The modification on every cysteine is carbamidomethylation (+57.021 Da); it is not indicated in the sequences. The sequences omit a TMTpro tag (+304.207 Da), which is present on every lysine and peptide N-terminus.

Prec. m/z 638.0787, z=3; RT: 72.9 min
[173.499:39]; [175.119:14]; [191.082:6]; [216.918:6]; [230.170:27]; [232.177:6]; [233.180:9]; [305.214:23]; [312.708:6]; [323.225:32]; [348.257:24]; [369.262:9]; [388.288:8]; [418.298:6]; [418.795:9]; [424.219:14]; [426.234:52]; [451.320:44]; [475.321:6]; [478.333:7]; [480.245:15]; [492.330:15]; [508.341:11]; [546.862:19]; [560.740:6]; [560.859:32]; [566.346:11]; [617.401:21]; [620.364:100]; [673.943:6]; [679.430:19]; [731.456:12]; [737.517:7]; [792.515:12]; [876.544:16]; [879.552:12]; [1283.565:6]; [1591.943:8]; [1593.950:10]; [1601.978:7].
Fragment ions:
451.32 y(1) +K
566.35 y(2) +D
679.43 y(3) +L
792.52 y(4) +I
737.52 b(1) +K
369.26 b(1)(2+)
418.80 b(2)(2+) +V
492.33 b(3)(2+) +F
560.86 b(4)(2+) +H
617.40 b(5)(2+) +I
673.94 b(6)(2+) +L
731.46 b(7)(2+) +D
305.21 intact tag
Plausible peptides:
1. KVFHILDK: very high
Modified residues: only the fixed ones
Calculated mass: 1911.2127 Da
Precursor error: +0.8 ppm
Share of listed intensity explained: 32%
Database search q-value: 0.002
Organism: Rattus norvegicus
Residues the ladder does not order: none

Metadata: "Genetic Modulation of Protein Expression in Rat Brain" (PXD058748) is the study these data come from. Material from Rattus norvegicus was analysed. Sample conditions: material: whole brain. Proteolysis was carried out with trypsin. The mass spectrometer used was Orbitrap Fusion, with HCD as the fragmentation method.